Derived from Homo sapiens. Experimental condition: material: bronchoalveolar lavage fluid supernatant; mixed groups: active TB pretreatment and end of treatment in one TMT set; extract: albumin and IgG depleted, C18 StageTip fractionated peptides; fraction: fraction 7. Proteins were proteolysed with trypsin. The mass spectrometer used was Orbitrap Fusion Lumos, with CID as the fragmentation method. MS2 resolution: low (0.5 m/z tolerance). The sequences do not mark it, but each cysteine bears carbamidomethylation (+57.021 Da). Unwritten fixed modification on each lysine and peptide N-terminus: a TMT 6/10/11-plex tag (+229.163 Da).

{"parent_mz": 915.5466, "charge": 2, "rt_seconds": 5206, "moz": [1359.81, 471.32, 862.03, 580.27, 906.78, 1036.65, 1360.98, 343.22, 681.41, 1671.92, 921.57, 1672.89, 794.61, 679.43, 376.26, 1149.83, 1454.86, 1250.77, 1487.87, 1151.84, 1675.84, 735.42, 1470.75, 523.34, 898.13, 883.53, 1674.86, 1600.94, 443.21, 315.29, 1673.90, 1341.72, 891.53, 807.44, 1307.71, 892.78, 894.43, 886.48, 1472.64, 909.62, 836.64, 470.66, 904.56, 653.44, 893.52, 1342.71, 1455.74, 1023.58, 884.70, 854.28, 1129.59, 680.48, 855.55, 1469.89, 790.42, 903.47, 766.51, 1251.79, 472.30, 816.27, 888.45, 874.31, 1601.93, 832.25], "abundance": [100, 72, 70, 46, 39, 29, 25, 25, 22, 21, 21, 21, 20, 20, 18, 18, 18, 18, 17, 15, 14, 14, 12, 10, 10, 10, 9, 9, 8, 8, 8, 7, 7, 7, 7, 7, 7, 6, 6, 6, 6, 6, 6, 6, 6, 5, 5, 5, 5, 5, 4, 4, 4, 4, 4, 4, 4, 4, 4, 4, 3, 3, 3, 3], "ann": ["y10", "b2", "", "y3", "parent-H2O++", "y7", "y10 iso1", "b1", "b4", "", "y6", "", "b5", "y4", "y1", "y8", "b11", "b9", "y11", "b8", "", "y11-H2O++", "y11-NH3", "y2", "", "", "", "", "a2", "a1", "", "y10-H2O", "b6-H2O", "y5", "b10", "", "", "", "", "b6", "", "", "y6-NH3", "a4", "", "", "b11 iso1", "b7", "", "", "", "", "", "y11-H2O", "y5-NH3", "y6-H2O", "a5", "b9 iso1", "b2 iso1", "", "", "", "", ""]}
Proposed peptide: LQPLLDNQVGFK
Confidence: 0.99
Alternative assignments: -
Calculated monoisotopic mass: 1829.0817 Da; Error: -1.6 ppm; Explained intensity: 72%; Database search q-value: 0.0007; Source protein: Proteasome subunit beta type-1 (PSMB1, P20618); Protein positions: 173-184; Species: Homo sapiens; Measured neutral mass: 1829.079 Da